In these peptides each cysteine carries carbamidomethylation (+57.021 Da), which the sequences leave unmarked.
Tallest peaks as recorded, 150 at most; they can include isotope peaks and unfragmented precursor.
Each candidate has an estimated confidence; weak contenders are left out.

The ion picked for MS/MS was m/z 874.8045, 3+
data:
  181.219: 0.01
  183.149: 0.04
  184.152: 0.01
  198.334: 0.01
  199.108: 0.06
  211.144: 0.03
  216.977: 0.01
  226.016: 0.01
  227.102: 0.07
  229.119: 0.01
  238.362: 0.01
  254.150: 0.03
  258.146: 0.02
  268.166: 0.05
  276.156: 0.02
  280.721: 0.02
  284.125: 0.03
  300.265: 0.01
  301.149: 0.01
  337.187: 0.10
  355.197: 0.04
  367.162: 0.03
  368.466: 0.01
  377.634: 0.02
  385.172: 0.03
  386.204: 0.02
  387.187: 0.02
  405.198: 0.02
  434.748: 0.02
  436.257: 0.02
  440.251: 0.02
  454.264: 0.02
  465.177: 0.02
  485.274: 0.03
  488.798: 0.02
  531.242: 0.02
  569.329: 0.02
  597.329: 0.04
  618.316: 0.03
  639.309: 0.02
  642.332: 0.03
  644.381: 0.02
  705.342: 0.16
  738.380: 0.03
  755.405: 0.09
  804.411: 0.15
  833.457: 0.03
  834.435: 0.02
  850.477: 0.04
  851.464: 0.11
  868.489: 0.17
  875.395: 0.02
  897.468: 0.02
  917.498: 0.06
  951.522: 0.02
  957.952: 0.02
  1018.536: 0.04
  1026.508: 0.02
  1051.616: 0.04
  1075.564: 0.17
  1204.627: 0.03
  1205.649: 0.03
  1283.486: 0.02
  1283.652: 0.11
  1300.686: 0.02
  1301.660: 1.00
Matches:
1. ASLNVGNVLPLGSVPEGTIVSNVEEK, probability 0.99
Chemical formula: C114H192N30O40 | Calculated mass: 2621.3912 Da | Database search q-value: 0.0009 | Residues the ladder does not order: A1-N4, G6-V8, P10-V14, P15-E16, N22-V23, E25-K26
Peak identities:
ion	m/z
y2	276.156
y3	405.198
y5	618.316
y6	705.342
y7	804.411
y8	917.498
y9	1018.536
y10	1075.564
y12	1301.660
b4	386.204
b5	485.274
b8	755.405
b9	868.489
y2-H2O	258.146
y3-H2O	387.187
y12-H2O	1283.652
y12-H2O++	642.332
b3-H2O	254.150
b7-NH3	639.309
b8-NH3	738.380
b9-H2O	850.477
b9-NH3	851.464
b13-NH3	1205.649
int. LP-CO	183.149
int. PE-CO	199.108
int. LP	211.144
int. PE	227.102
int. VE	229.119
int. PLG	268.166
int. PEG	284.125
int. VSN	301.149
int. PLGS	355.197
int. PEGT	385.172
int. PLGSV	454.264
int. PEGTIV	597.329
int. LP-CO M+1	184.152

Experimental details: Taxon: Saccharomyces cerevisiae. Digestion: trypsin. Acquisition was done on Orbitrap Fusion Lumos. Peaks come from MaxQuant's processed lists, in which most multiply charged fragments are given as 1+.